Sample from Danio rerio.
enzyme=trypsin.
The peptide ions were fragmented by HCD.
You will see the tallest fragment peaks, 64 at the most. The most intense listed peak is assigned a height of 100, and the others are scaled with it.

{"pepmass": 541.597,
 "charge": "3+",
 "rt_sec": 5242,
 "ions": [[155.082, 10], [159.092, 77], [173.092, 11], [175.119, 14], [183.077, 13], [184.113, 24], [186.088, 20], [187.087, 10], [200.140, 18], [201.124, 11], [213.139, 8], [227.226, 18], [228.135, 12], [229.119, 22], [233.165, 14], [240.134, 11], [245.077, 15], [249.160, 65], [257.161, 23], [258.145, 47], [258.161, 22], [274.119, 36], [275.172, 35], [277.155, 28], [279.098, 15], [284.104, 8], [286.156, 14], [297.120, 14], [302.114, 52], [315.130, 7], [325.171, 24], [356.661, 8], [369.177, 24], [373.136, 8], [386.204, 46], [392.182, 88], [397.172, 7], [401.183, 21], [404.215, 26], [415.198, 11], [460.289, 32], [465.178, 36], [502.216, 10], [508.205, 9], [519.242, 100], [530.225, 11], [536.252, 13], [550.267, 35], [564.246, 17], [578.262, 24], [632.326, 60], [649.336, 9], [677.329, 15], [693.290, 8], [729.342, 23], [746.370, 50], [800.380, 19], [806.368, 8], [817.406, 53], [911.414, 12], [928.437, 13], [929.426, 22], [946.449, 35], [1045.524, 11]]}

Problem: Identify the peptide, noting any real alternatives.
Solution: IYDWVEANLDEQK
Posterior probability: 0.99

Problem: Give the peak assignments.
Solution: {"275.17": "y2", "404.22": "y3", "519.24": "y4", "632.33": "y5", "746.37": "y6", "817.41": "y7", "946.45": "y8", "1045.52": "y9", "277.16": "b2", "392.18": "b3", "578.26": "b4", "677.33": "b5", "806.37": "b6", "257.16": "y2-H2O", "258.15": "y2-NH3", "386.20": "y3-H2O", "502.22": "y4-NH3", "729.34": "y6-NH3", "800.38": "y7-NH3", "928.44": "y8-H2O", "929.43": "y8-NH3", "249.16": "a2", "550.27": "a4", "649.34": "a5", "186.09": "internal AN", "200.14": "internal NL-CO", "201.12": "internal VE-CO", "228.14": "internal NL", "229.12": "internal VE", "245.08": "internal DE", "258.16": "internal WV-CO", "274.12": "internal DW-CO", "279.10": "internal YD", "286.16": "internal WV", "297.12": "internal EAN-H2O", "302.11": "internal DW", "315.13": "internal EAN", "373.14": "internal DEQ", "401.18": "internal DWV", "415.20": "internal WVE", "465.18": "internal YDW", "530.23": "internal DWVE", "564.25": "internal YDWV", "159.09": "imm. W"}

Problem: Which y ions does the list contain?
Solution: y2, y3, y4, y5, y6, y7, y8 and y9.

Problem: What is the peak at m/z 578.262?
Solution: The ion b4 gives the peak at m/z 578.262; it corresponds to the first 4 residues (IYDW), charge 1+.

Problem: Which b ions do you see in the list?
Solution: b2, b3, b4, b5 and b6.